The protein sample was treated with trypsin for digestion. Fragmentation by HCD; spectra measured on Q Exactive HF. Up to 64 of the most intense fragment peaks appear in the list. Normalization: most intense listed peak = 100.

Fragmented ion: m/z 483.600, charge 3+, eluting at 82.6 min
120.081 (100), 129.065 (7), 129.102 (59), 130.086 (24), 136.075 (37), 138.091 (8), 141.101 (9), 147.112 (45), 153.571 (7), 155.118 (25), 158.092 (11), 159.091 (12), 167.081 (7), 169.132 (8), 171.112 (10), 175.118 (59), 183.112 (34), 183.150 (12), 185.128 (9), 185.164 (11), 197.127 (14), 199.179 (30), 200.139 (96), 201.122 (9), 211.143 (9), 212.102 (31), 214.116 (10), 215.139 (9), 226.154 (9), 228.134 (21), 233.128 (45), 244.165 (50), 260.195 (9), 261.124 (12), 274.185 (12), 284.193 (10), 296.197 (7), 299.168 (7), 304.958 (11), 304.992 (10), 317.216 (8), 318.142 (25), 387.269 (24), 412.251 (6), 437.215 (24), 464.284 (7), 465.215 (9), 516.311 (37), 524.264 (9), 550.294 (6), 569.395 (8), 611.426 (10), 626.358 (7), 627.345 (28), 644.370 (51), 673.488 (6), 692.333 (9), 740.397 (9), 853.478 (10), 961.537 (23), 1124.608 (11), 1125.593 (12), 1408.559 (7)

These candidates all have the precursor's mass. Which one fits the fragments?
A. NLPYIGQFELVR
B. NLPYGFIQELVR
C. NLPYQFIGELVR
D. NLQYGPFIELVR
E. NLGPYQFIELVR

Which one? B, NLPYGFIQELVR.

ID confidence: 99%
Ions assigned: 175.118 is y1 | 274.185 is y2 | 387.269 is y3 | 516.311 is y4 | 644.370 is y5 | 961.537 is y8 | 1124.608 is y9 | 228.134 is b2 | 692.333 is b6 | 158.092 is y1-NH3 | 626.358 is y5-H2O | 627.345 is y5-NH3 | 200.139 is a2 | 183.150 is int. LP-CO | 211.143 is int. LP | 233.128 is int. PY-CO | 261.124 is int. PY | 318.142 is int. PYG | 120.081 is imm(F) | 136.075 is imm(Y)